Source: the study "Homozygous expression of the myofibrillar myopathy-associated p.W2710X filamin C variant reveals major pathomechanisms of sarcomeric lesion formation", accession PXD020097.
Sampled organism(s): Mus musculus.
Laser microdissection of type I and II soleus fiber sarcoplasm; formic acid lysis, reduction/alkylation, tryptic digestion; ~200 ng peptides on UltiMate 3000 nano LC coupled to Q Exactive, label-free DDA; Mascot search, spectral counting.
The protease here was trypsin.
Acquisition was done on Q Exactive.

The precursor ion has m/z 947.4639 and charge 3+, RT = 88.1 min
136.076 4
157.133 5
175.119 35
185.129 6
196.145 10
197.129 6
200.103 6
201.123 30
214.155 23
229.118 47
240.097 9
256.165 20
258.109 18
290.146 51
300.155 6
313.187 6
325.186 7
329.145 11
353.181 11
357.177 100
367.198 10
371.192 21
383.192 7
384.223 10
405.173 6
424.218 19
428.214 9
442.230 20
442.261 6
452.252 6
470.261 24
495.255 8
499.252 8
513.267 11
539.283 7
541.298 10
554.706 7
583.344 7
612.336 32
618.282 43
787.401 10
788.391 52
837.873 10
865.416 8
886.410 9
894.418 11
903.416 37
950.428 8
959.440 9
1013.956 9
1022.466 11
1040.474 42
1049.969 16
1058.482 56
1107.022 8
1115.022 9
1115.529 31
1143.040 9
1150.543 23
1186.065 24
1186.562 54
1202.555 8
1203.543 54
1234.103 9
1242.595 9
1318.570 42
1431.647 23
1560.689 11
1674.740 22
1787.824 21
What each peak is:
136.076,Y immonium
157.133,int(IA-CO)
175.119,y1
185.129,int(IA)
200.103,int(AQ)
201.123,a2
229.118,b2
240.097,int(EQ-H2O)
256.165,int(IAA)
258.109,int(EQ)
290.146,y2
313.187,int(QIA)
329.145,int(AQE)
353.181,int(EQI-H2O)
357.177,b3
371.192,int(EQI)
384.223,int(QIAA)
405.173,y3
428.214,int(VNVN(+0.98))
442.230,int(EQIA)
452.252,b4-H2O
470.261,b4
541.298,b5
612.336,b6
618.282,y5
788.391,y7
837.873,y14++
894.418,y15++
903.416,y8
950.428,y16-NH3++
1013.956,y17-H2O++
1022.466,y9-H2O
1040.474,y9
1049.969,y18-NH3++
1058.482,y18++
1115.022,y19++
1150.543,y20++
1186.065,y21++
1186.562,y21++ 13C
1203.543,y10
1234.103,y22-NH3++
1242.595,y22++
1318.570,y11
1431.647,y12
1560.689,y13
1674.740,y14
1787.824,y15
Sequence: VEQIAAIAQELNELDYHDAVNVN(+0.98)DR
Probability: 0.98
Modified residues: deamidation on N23 | Formula: C121H190N34O45 | Calculated mass: 2839.3624 Da | Matched intensity: 82% | Backbone bonds with an ion: 19 of 24 | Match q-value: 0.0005 | Protein: Alpha-actinin-2 (Actn2, Q9JI91) | Location: 458-482 | Stretches of unproven order: V1-E2, A8-E10, A19-V20, N21-V22